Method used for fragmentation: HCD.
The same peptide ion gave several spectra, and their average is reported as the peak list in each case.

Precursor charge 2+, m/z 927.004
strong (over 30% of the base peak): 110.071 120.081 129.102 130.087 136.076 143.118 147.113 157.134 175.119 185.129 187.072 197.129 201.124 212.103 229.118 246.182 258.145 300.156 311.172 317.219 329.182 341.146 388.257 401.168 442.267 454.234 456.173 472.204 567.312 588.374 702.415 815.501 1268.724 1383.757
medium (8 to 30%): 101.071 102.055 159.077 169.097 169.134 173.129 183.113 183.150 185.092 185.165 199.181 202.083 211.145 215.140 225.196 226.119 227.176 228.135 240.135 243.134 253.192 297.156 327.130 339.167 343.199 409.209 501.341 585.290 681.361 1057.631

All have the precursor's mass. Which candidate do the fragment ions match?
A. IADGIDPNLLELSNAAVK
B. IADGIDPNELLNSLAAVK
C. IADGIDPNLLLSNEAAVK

B, namely IADGIDPNELLNSLAAVK. Per candidate, the matched b and y ions number 11 for A, 14 for B and 10 for C.

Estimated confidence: secure
Peak assignments:
* 102.055 = imm(E)
* 129.102 = y(1)-H2O
* 130.087 = y(1)-NH3
* 147.113 = y(1)
* 157.134 = a(2)
* 185.129 = b(2)
* 246.182 = y(2)
* 300.156 = b(3)
* 317.219 = y(3)
* 327.130 = int(DPN)
* 339.167 = b(4)-H2O
* 341.146 = int(PNE)
* 343.199 = int(SLAA)
* 388.257 = y(4)
* 401.168 = int(DGID)
* 454.234 = int(PNEL)
* 456.173 = int(DPNE)
* 501.341 = y(5)
* 567.312 = int(PNELL)
* 585.290 = b(6)
* 588.374 = y(6)
* 681.361 = int(PNELLN)
* 702.415 = y(7)
* 815.501 = y(8)
* 1057.631 = y(10)
* 1268.724 = y(12)
* 1383.757 = y(13)